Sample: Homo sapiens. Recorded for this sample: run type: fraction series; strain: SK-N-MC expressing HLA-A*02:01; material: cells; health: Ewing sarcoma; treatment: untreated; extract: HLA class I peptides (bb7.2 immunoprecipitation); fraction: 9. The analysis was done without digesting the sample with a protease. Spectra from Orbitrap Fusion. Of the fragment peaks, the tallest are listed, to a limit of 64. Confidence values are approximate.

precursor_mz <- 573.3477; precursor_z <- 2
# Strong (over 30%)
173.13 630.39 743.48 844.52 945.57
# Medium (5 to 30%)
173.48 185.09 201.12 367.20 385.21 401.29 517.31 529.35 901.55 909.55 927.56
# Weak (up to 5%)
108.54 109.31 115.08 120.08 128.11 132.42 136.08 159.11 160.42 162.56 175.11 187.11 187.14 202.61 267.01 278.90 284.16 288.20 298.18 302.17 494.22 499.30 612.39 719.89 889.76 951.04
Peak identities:
- a2, 173.13
- b2, 201.12
- b3-H2O, 284.16
- y2, 288.20
- b3, 302.17
- b4-H2O, 385.21
- y3, 401.29
- int TQIR, 499.30
- y4, 529.35
- y5-H2O, 612.39
- y5, 630.39
- y6, 743.48
- y7, 844.52
- y8-H2O, 927.56
- y8, 945.57
Top hit: SLTTLTQIRL, high
Elemental formula: C50H92N14O16
Calculated mass: 1144.6816 Da
Matched intensity: 80%
Backbone bonds with an ion: 7 of 9
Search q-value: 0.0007
Protein: Ubiquitin-protein ligase E3B (UBE3B, Q7Z3V4)
Protein positions: 470-479
Organism: Homo sapiens
Neutral mass: 1144.681 Da
Residues the ladder does not order: S1-L2, R9-L10